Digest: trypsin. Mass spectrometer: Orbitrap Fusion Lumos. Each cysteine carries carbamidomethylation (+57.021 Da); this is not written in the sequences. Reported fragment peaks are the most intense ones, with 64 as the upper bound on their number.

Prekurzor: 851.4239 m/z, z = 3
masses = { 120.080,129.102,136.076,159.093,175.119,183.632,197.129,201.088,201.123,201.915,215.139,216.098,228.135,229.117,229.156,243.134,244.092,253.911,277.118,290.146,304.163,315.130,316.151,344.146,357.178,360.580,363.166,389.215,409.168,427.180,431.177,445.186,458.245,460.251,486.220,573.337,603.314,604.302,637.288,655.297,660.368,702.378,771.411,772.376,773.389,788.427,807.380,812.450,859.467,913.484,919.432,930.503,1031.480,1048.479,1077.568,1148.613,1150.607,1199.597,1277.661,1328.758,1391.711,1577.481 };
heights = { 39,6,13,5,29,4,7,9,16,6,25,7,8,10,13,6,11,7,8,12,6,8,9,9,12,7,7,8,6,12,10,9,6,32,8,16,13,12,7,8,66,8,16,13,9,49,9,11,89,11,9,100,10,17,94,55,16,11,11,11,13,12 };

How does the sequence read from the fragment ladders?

At charge 3+, a precursor m/z of 851.4239 gives a neutral mass of 2551.250 Da.

y ladder as read from the C-terminus, with water plus a proton (19.018) as the base:
y1 175.119: +156.101 = R
y2 290.146: +115.027 = D
y3 389.215: +99.069 = V
y4 460.251: +71.036 = A
y5 573.337: +113.086 = L/I
y6 660.368: +87.031 = S
y7 788.427: +128.059 = Q
y8 859.467: +71.040 = A
y9 930.503: +71.036 = A
y10 1077.568: +147.065 = F
y11 1148.613: +71.045 = A
y12 1277.661: +129.048 = E
y13 1391.711: +114.050 = N
Subtracting the last y ion from MH+: 1160.55 = unidentified residues

From the N-terminus, the b series, with one proton (1.007) as its origin:
b2 243.134: +242.127 = possibly E + L/I, or K + N
b4 445.186: +202.052 = possibly D + S
b 772.376: +327.190 = unidentified residues
b 919.432: +147.056 = F
b 1048.479: +129.047 = E

Across the two ladders, b 1048.479 to the complement of y 1391.711: 113.07 = L/I

The steps fix (242.127 Da)(202.052 Da)(327.190 Da)FELNEAFAAQSLAVDR, where a mass stands for residues that they leave open. Read L as L or I.

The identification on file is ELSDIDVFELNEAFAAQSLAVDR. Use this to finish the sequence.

242.127: EL, 242.127 by calculation
202.052: SD, 202.059 by calculation
327.190: IDV, 327.179 by calculation
Whole peptide: calculated 2551.244 Da, measured 2551.250.

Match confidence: 99%
Annotated peaks: y9 at 930.503, y10 at 1077.568, y8 at 859.467, y6 at 660.368, y11 at 1148.613, y7 at 788.427, imm F at 120.080, y4 at 460.251, y1 at 175.119, a2 at 215.139, b9 at 1048.479, y5 at 573.337, LS internal at 201.123, y7-NH3 at 771.411, y13 at 1391.711, b7 at 772.376, b4-H2O at 427.180, y2 at 290.146, ELN internal at 357.178, NE internal at 244.092, y9-NH3 at 913.484, y12 at 1277.661, DI internal at 229.117, SDID internal at 431.177, LSD internal at 316.151, EA internal at 201.088, DID internal at 344.146, b8 at 919.432, b4 at 445.186, y3 at 389.215, ELNE internal at 486.220, b6-H2O at 655.297, NEA internal at 315.130, LN internal at 228.135, FE internal at 277.118, QS internal at 216.098, b2 at 243.134